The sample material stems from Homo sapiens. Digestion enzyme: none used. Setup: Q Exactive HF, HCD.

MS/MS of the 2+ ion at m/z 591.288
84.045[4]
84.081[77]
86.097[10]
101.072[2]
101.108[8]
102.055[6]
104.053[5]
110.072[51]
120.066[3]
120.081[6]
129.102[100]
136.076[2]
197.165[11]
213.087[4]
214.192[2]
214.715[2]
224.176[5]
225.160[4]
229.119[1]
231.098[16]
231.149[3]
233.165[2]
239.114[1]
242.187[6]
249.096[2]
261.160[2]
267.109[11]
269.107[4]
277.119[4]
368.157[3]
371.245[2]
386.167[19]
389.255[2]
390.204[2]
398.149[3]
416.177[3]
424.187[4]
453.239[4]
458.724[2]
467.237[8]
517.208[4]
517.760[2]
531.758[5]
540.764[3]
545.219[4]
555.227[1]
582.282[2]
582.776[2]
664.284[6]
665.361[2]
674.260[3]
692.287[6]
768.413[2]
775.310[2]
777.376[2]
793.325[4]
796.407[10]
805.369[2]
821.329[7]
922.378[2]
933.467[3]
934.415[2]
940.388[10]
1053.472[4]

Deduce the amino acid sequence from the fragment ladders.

The neutral mass calculated from the precursor m/z 591.288 and charge 2+ is 1180.561 Da.

y series, read from the C-terminus, beginning at water plus a proton (19.018):
y1 120.066: +101.048 = T
y3 386.167: +266.101 = tentatively E + H, order unknown
y4 517.208: +131.041 = M
y6 793.325: +276.117 = tentatively E + F, order unknown
y7 940.388: +147.063 = F
y8 1053.472: +113.084 = L/I
Remaining mass between the last y ion and MH+: 128.10 = K

b series (read from the N-terminus; start 1.007, a proton):
b2 242.187: +241.180 = tentatively K + L/I, order unknown
b3 389.255: +147.068 = F
b5 665.361: +276.106 = tentatively E + F, order unknown
b6 796.407: +131.046 = M
b7 933.467: +137.060 = H
The gap from the last b ion to the whole peptide (MH+, less water) is 230.09, which corresponds to tentatively E + T, or M + V, order unknown

b 933.467 plus y 120.066 differs from the neutral mass plus two protons by 129.04 = E

These steps get as far as KLF[gap 276.106]MHET, leaving the gaps open. Each L may be isoleucine.

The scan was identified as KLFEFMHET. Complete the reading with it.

276.106 = EF (calculated 276.111)
The peptide's calculated mass is 1180.559 Da.

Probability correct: 99%
Assigned peaks:
y1	120.066
y3	386.167
y4	517.208
y6	793.325
y7	940.388
y8	1053.472
b2	242.187
b3	389.255
b5	665.361
b6	796.407
b7	933.467
b7²⁺	467.237
b8²⁺	531.758
y1-H2O	102.055
y2-H2O	231.098
y3-H2O	368.157
y6-H2O	775.310
y7-H2O	922.378
b2-H2O	224.176
b2-NH3	225.160
b3-H2O	371.245
b7-NH3²⁺	458.724
a1	101.108
a2	214.192
a6	768.413
precursor-H2O²⁺	582.282
precursor-NH3²⁺	582.776
int(LF-CO)	233.165
int(HE-CO)	239.114
int(HE-H2O)	249.096
int(LF)	261.160
int(HE)	267.109
int(MH)	269.107
int(FE)	277.119
int(LFE)	390.204
int(MHE)	398.149
int(FMH)	416.177
int(FEF)	424.187
int(EFMH)	545.219
int(FEFM)	555.227
imm(E-H2O)	84.045
imm(K-NH3)	84.081
imm(L/I)	86.097
imm(M)	104.053
imm(H)	110.072
imm(F)	120.081